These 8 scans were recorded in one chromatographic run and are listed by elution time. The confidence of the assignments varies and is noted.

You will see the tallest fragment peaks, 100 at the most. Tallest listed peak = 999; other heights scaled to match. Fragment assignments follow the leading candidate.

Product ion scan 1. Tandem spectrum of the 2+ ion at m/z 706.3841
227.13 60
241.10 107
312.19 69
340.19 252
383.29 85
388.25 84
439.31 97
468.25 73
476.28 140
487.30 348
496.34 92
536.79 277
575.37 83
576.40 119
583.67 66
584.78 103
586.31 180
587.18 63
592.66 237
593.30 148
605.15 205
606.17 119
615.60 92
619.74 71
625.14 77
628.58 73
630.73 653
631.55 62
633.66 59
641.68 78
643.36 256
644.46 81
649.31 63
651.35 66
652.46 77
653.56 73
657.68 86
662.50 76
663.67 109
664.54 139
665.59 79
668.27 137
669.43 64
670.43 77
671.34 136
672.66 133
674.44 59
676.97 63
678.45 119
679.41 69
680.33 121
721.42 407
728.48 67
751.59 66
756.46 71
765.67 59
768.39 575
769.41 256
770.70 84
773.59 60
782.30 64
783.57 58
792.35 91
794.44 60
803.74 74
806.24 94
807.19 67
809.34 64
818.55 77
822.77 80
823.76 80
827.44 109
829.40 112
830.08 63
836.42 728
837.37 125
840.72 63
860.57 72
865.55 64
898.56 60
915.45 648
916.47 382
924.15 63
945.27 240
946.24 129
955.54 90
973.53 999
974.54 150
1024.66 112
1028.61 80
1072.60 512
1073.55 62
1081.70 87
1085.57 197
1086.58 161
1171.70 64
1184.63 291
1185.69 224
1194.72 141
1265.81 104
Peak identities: {"388.25": "y4", "664.54": "y6 +FE", "721.42": "y7 +G", "836.42": "y8 +D", "973.53": "y9 +H", "487.30": "y9²⁺", "1072.60": "y10 +V", "536.79": "y10²⁺", "1171.70": "y11 +V", "586.31": "y11²⁺", "241.10": "b2 +[+27.9949]-VL", "340.19": "b3 +V", "439.31": "b4 +V", "576.40": "b5 +H", "1024.66": "b9", "1081.70": "b10 +G", "1194.72": "b11 +L", "1265.81": "b12 +A", "955.54": "y9-H2O", "312.19": "a3", "665.59": "y6 iso1", "837.37": "y8 iso1", "974.54": "y9 iso1", "1073.55": "y10 iso1"}
What it could be:
#1 [+27.9949]-VLVVHDGFEGLAK | fair, 75%
#2 something else | speculative, 25%

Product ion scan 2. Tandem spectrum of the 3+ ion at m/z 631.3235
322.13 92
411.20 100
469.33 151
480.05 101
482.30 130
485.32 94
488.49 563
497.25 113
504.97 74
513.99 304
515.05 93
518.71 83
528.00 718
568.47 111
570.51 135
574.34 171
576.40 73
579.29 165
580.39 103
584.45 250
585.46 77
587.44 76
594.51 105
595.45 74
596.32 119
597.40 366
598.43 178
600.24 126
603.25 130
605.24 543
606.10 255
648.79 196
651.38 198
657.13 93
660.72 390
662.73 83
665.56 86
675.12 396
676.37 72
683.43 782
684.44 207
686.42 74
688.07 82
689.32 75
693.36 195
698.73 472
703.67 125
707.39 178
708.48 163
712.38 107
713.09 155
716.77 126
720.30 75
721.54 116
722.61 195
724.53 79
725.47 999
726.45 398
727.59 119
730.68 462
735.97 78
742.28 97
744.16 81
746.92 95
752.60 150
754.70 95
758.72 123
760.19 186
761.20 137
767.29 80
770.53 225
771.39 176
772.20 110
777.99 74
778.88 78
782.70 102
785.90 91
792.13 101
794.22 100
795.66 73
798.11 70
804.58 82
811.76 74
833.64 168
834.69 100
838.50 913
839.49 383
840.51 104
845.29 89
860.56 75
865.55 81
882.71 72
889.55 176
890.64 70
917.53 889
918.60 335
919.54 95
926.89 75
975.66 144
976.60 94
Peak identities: {"469.33": "y3 +FFR", "597.40": "y4 +Q", "725.47": "y5 +Q", "838.50": "y6 +L", "975.66": "y7 +H", "488.49": "y7²⁺", "605.24": "y9²⁺ +SF", "698.73": "y11²⁺ +AD", "568.47": "b5", "683.43": "b6 +D", "770.53": "b7 +S", "917.53": "b8 +F", "528.00": "b9²⁺ +H", "584.45": "b10²⁺ +L", "707.39": "y5-H2O", "598.43": "y4 iso1", "684.44": "b6 iso1", "726.45": "y5 iso1", "839.49": "y6 iso1", "918.60": "b8 iso1", "976.60": "y7 iso1"}
What it could be:
#1 [+27.9949]-RAQLADSFHLQQFFR | fair, 80%
#2 something else | speculative, 20%

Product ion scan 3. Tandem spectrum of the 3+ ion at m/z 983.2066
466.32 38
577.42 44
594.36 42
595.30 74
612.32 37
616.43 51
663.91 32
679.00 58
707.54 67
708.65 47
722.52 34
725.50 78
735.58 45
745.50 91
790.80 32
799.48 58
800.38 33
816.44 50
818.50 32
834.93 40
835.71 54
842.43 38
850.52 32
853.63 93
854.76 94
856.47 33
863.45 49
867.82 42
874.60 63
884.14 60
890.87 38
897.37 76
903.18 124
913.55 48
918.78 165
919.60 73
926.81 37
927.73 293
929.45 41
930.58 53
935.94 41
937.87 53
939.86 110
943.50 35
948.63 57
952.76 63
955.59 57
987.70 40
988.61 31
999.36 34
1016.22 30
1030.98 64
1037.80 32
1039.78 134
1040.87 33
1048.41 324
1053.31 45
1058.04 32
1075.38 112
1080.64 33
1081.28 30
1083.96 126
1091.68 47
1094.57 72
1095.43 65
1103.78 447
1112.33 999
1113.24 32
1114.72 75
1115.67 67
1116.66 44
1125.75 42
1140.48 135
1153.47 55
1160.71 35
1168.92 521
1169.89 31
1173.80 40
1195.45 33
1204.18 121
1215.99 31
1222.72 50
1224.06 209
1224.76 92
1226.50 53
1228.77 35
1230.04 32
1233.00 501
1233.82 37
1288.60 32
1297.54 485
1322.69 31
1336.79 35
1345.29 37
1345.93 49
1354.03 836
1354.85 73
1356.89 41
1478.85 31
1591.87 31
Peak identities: {"616.43": "y4", "745.50": "y5 +E", "874.60": "y6 +E", "987.70": "y7 +L", "1228.77": "y9 +LQ", "1356.89": "y10 +Q", "927.73": "y14²⁺", "1048.41": "y16²⁺ +QL", "1112.33": "y17²⁺ +Q", "1168.92": "y18²⁺ +I", "1233.00": "y19²⁺ +Q", "1297.54": "y20²⁺ +E", "1354.03": "y21²⁺ +L", "903.18": "y21³⁺", "612.32": "b5", "725.50": "b6 +I", "853.63": "b7 +Q", "1094.57": "b9 +QL", "1222.72": "b10 +Q", "1478.85": "b12 +QQ", "1591.87": "b13 +L", "854.76": "y13-H2O²⁺", "918.78": "y14-H2O²⁺", "939.86": "y22-H2O³⁺", "1224.06": "y19-H2O²⁺ or y19-NH3²⁺", "988.61": "y7 iso1"}
What it could be:
#1 LQLEQIQQLQQQLQLQLEEQK[+57.0215]QR | tentative, 55%
#2 LQLEQIQQLQQQLQLQLEE[+57.0215]QKQR | speculative, 10%
#3 something else | speculative, 35%
These differ only in where the modification sits.

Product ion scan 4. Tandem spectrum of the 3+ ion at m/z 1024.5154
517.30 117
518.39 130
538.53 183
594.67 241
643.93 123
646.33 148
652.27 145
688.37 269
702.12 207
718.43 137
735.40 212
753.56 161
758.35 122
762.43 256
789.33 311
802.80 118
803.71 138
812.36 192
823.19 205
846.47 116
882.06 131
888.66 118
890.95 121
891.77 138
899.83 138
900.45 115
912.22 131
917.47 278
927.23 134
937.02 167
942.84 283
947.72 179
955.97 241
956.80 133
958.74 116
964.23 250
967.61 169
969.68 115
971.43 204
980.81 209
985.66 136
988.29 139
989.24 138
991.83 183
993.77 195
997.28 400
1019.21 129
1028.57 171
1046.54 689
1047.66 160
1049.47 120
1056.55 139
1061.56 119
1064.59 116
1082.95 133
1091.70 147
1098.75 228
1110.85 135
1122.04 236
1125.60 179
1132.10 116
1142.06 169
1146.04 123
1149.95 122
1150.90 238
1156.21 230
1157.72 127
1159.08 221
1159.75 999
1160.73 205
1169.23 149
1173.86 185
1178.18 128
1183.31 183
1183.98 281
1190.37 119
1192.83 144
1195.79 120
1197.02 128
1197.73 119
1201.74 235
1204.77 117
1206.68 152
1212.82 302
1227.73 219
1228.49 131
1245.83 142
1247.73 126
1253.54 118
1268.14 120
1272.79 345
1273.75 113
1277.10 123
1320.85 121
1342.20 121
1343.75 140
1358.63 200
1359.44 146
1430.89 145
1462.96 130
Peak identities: {"518.39": "y4", "688.37": "y6 +AV", "789.33": "y7 +T", "917.47": "y8 +Q", "1046.54": "y9 +E", "1272.79": "y11 +LL", "1343.75": "y12 +A", "1430.89": "y13 +S", "1358.63": "y26²⁺", "1227.73": "b24²⁺", "1277.10": "b25²⁺ +V", "1159.75": "y10 or y22²⁺", "1047.66": "y9 iso1", "1273.75": "y11 iso1"}
What it could be:
#1 EPQPTEAPGPDHVDAVSALLEQTAVELEK at M+1 | firm, 99%
Species: Mus musculus
Residues the ladder does not order: E1-Q3, P4-V16, E26-K29

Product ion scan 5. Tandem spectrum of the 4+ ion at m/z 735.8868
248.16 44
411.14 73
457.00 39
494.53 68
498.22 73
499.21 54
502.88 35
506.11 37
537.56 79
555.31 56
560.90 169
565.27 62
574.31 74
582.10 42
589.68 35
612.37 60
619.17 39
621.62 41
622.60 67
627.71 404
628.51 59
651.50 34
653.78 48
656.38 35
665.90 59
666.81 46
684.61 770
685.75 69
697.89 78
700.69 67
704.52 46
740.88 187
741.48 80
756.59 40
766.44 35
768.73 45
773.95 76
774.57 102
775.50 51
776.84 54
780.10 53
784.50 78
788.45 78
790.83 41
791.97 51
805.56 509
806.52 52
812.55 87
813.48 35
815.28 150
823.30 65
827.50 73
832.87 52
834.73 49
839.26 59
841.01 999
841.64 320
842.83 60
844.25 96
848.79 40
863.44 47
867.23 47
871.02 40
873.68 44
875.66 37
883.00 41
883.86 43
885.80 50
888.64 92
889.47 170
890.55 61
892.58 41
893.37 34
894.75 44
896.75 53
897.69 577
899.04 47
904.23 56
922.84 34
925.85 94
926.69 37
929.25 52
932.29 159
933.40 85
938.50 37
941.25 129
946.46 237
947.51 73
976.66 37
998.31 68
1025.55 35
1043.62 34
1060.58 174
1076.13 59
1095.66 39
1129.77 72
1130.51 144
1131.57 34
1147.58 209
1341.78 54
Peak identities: nothing assigned
What it could be: no confident match

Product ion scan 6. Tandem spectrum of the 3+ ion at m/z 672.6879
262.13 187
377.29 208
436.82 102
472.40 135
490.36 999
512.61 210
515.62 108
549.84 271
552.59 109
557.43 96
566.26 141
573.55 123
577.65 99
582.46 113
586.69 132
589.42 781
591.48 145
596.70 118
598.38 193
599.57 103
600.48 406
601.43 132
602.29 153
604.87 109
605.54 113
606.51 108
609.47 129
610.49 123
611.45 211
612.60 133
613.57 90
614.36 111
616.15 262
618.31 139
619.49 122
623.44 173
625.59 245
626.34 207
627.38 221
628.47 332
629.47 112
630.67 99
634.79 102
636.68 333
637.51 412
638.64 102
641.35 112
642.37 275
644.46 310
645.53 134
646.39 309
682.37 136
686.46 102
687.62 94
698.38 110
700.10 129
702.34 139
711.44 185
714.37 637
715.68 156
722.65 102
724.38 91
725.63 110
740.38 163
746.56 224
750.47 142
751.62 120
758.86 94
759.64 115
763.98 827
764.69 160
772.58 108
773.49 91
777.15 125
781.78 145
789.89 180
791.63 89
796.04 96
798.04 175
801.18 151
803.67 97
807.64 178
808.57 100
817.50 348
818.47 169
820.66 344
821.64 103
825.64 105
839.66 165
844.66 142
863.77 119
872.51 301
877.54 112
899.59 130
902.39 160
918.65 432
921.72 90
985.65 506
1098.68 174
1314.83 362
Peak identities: {"262.13": "y2 +SR", "377.29": "y3 +D", "490.36": "y4 +I", "589.42": "y5 +V", "817.50": "y7 +DL", "918.65": "y8 +T", "637.51": "y11²⁺ +ELI", "628.47": "b5", "872.51": "b7 +DE", "985.65": "b8 +L", "1098.68": "b9 +I", "549.84": "b9²⁺", "600.48": "b10²⁺ +T", "1314.83": "b11 +D", "714.37": "b12²⁺ +L", "763.98": "b13²⁺ +V", "820.66": "b14²⁺ +I", "921.72": "b16²⁺ +DS", "472.40": "y4-H2O", "611.45": "b5-NH3", "629.47": "b5 iso1", "818.47": "y7 iso1"}
What it could be:
#1 [+57.0215]-SLEQLDELITDLVIDSR | tentative, 45%
#2 SLE[+57.0215]QLDELITDLVIDSR | speculative, 20%
#3 something else | speculative, 35%
These differ only in where the modification sits.

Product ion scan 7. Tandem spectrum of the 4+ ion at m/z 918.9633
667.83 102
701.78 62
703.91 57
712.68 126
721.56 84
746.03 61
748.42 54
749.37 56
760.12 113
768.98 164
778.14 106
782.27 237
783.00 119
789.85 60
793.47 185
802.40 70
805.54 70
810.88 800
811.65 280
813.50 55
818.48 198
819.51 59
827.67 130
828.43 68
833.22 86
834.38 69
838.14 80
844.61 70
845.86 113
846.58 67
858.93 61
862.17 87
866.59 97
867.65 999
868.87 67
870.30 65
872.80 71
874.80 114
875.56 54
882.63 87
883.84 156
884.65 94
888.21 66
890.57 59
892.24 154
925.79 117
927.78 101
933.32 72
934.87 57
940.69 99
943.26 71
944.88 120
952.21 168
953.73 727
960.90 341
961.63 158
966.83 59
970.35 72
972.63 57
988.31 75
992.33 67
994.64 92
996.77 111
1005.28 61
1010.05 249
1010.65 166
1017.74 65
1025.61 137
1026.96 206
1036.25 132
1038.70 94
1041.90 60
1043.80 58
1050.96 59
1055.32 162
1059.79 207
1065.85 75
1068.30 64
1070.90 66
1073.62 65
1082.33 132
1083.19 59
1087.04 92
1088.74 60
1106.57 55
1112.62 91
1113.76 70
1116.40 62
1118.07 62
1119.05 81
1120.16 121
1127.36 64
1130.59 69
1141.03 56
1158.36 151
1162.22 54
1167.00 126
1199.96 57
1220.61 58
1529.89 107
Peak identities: {"793.47": "y6", "892.24": "y7 +V", "810.88": "y14²⁺", "867.65": "y15²⁺ +I", "953.73": "y17²⁺ +TA", "1010.05": "y18²⁺ +L", "1059.79": "y19²⁺ +V", "721.56": "b12²⁺", "827.67": "b14²⁺ +LV", "1026.96": "b18²⁺", "1055.32": "b19²⁺ +G", "667.83": "y11²⁺ or y18-H2O³⁺", "778.14": "b13²⁺ or y21³⁺", "960.90": "b26³⁺ or b17-H2O²⁺", "1167.00": "y21²⁺ or b31³⁺"}
What it could be:
#1 SLDLDDWPRELTLVLTAIGNDTANRVWESDTR at M+1 | firm, 98%
Residues the ladder does not order: S1-T12, T16-A17, N20-R25, W27-R32

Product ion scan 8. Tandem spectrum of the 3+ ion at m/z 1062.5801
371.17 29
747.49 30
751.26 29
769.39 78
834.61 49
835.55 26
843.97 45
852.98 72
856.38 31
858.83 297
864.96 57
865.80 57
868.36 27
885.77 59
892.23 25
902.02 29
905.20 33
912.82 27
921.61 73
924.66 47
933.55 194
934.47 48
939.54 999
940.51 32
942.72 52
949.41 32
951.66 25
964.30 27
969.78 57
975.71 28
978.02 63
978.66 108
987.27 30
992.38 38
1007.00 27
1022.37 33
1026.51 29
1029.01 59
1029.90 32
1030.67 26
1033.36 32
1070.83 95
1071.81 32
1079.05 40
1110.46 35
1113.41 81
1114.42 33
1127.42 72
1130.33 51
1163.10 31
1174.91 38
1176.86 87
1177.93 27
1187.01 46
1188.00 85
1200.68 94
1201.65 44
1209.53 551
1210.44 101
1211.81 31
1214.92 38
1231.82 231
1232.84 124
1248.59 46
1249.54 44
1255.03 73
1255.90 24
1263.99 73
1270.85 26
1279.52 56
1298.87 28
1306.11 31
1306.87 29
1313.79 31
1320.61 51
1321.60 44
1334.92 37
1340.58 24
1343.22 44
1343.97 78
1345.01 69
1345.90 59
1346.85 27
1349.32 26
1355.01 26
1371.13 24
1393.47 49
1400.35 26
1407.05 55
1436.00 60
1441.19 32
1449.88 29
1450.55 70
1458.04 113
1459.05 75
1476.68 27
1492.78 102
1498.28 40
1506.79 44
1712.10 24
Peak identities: {"747.49": "y7", "834.61": "y8 +S", "933.55": "y9 +V", "1174.91": "y11 +QI", "1458.04": "y14 +LIG", "1110.46": "y20²⁺", "1209.53": "y22²⁺ +PT", "858.83": "y23³⁺ +R", "939.54": "y25³⁺ +IE", "371.17": "b3 +[+27.9949]-NLD", "769.39": "b6 +IER", "1070.83": "b18²⁺", "1127.42": "b19²⁺ +I", "1176.86": "b20²⁺ +V", "1263.99": "b22²⁺ +SS", "1231.82": "y12 or b10", "835.55": "y8 iso1", "934.47": "y9 iso1"}
What it could be:
#1 [+27.9949]-NLDIERPTYTNLNRLIGQIVSSITASLR | good, 85%
#2 something else | speculative, 15%
Residues the ladder does not order: N1-D3, I4-E5, P7-T8, Y9-R14, L15-G17, I23-R28

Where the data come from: Species listed for the study: Mus musculus and Rattus norvegicus. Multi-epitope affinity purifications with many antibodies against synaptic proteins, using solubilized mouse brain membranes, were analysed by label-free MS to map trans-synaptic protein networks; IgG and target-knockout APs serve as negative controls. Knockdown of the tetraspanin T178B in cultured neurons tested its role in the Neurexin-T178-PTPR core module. Sample conditions: material: brain membrane fraction; treatment: affinity purification with anti-RTN4R; method: Orbitrap Elite, CID top10. The enzyme used for digestion was trypsin. The fragment scans are low resolution (about ±0.5 m/z).